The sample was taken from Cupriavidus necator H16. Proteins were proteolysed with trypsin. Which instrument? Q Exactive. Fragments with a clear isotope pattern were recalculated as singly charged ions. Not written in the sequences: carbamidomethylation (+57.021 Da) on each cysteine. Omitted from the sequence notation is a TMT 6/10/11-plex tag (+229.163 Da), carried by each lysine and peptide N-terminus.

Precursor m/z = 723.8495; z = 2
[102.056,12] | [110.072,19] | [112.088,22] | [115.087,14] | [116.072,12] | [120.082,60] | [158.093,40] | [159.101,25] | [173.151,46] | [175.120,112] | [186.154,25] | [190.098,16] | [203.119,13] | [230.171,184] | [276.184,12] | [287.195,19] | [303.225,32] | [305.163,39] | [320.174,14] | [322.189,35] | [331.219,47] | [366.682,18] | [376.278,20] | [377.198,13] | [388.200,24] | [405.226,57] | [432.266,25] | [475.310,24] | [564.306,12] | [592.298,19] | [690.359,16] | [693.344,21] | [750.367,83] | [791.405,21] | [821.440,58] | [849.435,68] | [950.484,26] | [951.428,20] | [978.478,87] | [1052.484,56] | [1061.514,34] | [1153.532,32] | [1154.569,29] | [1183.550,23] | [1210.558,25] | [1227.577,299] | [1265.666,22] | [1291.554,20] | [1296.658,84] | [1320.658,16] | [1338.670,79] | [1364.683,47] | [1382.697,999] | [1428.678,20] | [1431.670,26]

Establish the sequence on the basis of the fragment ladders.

The precursor at m/z 723.8495, charge 2+, has a neutral mass of 1445.684 Da.

b ions, from the N-terminus, starting at a proton (1.007):
b1 331.219: +330.212 = T with the terminal +229.16
b2 432.266: +101.047 = T
b3 592.298: +160.032 = C(+57.02)
b4 693.344: +101.046 = T
b5 750.367: +57.023 = G
b6 849.435: +99.068 = V
b7 978.478: +129.043 = E
The last b ion falls 450.20 short of MH+ minus water, which corresponds to a stretch of undetermined residues

Reading, N- to C-terminus: TTCTGVE(450.20 Da) (unresolved stretches are given as masses).

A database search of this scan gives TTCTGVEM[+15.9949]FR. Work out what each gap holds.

M[+15.9949]FR accounts for the 450.20 gap (calc. 450.205).
The whole peptide comes to 1445.685 Da, against 1445.684 measured.

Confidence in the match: 0.99
Assigned peaks:
* 230.17 = whole tag
* 175.12 = y1
* 978.48 = b7
* 750.37 = b5
* 849.44 = b6
* 120.08 = imm. F
* 821.44 = a6
* 405.23 = y3-64
* 1052.48 = y9-64
* 331.22 = b1
* 158.09 = y1-17
* 305.16 = y2-17
* 322.19 = y2
* 1061.51 = b8-64
* 303.23 = a1
* 950.48 = a7
* 432.27 = b2
* 112.09 = imm. R-17
* 791.41 = y7-64
* 693.34 = b4
* 592.30 = b3
* 690.36 = y6-64
* 102.06 = imm. E
* 564.31 = a3